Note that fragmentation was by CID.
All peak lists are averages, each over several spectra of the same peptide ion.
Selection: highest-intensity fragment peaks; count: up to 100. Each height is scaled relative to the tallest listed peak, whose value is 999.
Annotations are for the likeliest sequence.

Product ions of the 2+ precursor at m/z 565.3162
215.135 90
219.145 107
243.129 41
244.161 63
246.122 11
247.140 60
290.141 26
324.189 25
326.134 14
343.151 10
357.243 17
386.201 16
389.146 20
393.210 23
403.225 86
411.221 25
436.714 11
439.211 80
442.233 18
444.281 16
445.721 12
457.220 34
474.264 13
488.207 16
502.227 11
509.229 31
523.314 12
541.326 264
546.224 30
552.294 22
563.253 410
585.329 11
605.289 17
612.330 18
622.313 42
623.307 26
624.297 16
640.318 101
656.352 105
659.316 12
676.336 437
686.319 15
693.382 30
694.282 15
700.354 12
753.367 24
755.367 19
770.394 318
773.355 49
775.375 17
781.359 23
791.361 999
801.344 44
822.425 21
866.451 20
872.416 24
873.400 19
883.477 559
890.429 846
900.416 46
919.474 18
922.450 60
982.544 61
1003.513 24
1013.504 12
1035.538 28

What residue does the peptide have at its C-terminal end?
That is lysine (K).

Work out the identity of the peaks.
y2 +PK 244.161
y3 +L 357.243
y4 +S 444.281
y5 +P 541.326
y6 +D 656.352
y7 +N 770.394
y8 +L 883.477
y8++ 442.233
y9 +V 982.544
b2 +FV 247.140
b4 +LN 474.264
y5-H2O 523.314
y7-NH3 753.367
y8-NH3 866.451
b7-H2O 755.367
a2 219.145
int. LND 343.151

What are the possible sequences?
  FVLNDPSLPK: confident

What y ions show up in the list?
y2, y3, y4, y5, y6, y7, y8 and y9.